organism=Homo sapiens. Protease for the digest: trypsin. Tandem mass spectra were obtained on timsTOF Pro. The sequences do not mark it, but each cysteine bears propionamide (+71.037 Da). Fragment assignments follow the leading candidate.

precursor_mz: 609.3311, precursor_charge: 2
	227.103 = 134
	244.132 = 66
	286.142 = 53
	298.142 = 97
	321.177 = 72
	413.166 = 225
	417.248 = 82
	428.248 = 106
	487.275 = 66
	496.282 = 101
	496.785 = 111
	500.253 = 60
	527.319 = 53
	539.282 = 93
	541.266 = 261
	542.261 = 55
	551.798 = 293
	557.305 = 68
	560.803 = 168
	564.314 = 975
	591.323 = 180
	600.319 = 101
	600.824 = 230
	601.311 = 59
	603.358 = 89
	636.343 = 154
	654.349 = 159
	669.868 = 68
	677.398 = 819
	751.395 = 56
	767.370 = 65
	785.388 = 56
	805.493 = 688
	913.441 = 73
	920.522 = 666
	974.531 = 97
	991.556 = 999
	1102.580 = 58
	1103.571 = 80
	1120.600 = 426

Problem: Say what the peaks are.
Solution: 227.103 b2; 244.132 DK internal; 298.142 b3; 413.166 b4; 417.248 y3; 428.248 ADKI internal; 487.275 y8-H2O++; 496.282 y8++; 496.785 y8++ iso1; 541.266 b5; 551.798 y9-H2O++; 560.803 y9++; 564.314 y4; 600.319 p-H2O++; 600.824 p-NH3++; 636.343 b6-H2O; 654.349 b6; 677.398 y5; 805.493 y6; 920.522 y7; 974.531 y8-NH3; 991.556 y8; 1102.580 y9-H2O; 1103.571 y9-NH3; 1120.600 y9

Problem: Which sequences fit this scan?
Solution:
- PEADKIFLER | firm, 99%

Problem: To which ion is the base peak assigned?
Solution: m/z 991.556 represents y8, namely the last 8 residues (ADKIFLER), charge 1+.